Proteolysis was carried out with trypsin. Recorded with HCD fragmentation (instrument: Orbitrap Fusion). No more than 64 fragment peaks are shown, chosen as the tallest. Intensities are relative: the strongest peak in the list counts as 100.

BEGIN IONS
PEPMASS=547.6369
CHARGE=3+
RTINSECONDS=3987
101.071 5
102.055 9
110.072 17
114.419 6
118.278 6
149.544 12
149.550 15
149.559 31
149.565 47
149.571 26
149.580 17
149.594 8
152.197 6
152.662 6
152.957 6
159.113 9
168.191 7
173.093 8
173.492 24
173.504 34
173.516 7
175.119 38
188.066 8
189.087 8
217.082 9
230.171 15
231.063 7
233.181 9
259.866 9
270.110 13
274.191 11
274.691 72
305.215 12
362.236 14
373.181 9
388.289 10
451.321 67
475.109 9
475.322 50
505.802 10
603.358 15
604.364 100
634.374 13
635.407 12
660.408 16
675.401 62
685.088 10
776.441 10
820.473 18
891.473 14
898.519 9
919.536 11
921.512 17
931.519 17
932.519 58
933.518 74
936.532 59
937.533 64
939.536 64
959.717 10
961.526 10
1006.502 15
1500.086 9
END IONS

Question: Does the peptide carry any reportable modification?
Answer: Yes, the peptide bears a TMTpro tag on the N-terminus and a TMTpro tag on K10.

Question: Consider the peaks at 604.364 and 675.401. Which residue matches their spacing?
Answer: Difference 71.037, in line with alanine (A) (residue mass 71.037).

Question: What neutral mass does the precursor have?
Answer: 1639.889 Da [(m/z − 1.00728) × 3].

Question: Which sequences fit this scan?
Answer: (+304.21)-GLEATDDSPK(+304.21)
P(correct): 99%

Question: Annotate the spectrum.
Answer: 604.36 [b3], 274.69 [y2++], 451.32 [y1], 675.40 [b4], 475.32 [b2], 1006.50 [b7], 891.47 [b6], 362.24 [b1], 305.22 [cleaved tag], 635.41 [y3], 102.06 [immonium E]

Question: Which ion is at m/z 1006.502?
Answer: The ion observed at m/z 1006.502 is b7. It represents the first 7 residues (GLEATDD), charge 1+.